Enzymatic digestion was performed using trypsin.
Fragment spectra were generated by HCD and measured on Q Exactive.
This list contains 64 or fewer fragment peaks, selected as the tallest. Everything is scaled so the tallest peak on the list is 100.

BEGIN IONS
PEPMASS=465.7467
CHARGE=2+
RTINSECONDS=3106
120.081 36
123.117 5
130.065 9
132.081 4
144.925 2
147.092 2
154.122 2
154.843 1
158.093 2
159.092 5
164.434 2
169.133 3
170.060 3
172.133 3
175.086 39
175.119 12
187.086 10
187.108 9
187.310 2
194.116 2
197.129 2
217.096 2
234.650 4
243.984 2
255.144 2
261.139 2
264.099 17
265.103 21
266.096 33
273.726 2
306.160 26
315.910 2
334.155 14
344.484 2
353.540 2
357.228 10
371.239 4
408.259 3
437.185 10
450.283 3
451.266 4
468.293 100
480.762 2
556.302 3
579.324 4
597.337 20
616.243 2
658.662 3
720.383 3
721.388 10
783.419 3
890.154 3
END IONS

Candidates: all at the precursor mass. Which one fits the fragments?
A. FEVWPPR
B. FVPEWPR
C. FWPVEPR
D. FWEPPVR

D

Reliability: 99%
Peak identities: 120.081 [imm. F] | 158.093 [y1-NH3] | 159.092 [imm. W] | 169.133 [int(PV-CO)] | 175.119 [y1] | 197.129 [int(PV)] | 234.650 [y4++] | 306.160 [a2] | 334.155 [b2] | 371.239 [y3] | 450.283 [y4-H2O] | 451.266 [y4-NH3] | 468.293 [y4] | 579.324 [y5-H2O] | 597.337 [y5] | 783.419 [y6]